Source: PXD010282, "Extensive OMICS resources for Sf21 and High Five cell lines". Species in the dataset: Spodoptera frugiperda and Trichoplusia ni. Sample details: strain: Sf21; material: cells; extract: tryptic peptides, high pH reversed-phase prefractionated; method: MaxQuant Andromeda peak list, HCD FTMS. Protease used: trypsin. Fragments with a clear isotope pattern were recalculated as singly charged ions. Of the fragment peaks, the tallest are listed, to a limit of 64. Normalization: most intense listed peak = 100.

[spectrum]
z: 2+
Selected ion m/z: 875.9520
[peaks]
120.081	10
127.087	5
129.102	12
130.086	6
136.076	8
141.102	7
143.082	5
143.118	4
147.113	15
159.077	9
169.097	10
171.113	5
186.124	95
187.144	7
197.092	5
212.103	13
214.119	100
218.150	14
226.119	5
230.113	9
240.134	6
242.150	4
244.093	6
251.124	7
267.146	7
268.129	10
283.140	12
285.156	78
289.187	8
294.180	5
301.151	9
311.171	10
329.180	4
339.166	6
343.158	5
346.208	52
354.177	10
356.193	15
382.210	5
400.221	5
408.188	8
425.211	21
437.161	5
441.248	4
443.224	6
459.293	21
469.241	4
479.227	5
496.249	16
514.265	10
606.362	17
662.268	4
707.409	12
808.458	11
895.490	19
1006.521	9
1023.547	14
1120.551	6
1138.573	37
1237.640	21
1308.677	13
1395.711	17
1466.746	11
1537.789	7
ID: NVAASAVDQSTTFIGAAK
Confidence: 0.99
Modified residues: none
Elemental formula: C75H123N21O27
Error: -0.2 ppm
Matched intensity: 85%
Bond coverage: 16 of 17
What each peak is: 147.113 [y1 +K] | 218.150 [y2 +A] | 289.187 [y3 +A] | 346.208 [y4 +G] | 459.293 [y5 +I] | 606.362 [y6 +F] | 707.409 [y7 +T] | 808.458 [y8 +T] | 895.490 [y9 +S] | 1023.547 [y10 +Q] | 1138.573 [y11 +D] | 1237.640 [y12 +V] | 1308.677 [y13 +A] | 1395.711 [y14 +S] | 1466.746 [y15 +A] | 1537.789 [y16 +A] | 214.119 [b2 +NV] | 285.156 [b3 +A] | 356.193 [b4 +A] | 443.224 [b5 +S] | 514.265 [b6 +A] | 129.102 [y1-H2O] | 130.086 [y1-NH3] | 329.180 [y4-NH3] | 1006.521 [y10-NH3] | 197.092 [b2-NH3] | 267.146 [b3-H2O] | 268.129 [b3-NH3] | 339.166 [b4-NH3] | 425.211 [b5-H2O] | 496.249 [b6-H2O] | 186.124 [a2] | 143.082 [int. AA] | 143.118 [int. VA-CO] | 159.077 [int. AS] | 171.113 [int. VA] | 212.103 [int. AAS-H2O] | 230.113 [int. AAS] | 242.150 [int. VAA] | 244.093 [int. DQ] | 301.151 [int. AASA] | 343.158 [int. VDQ] | 120.081 [imm. F]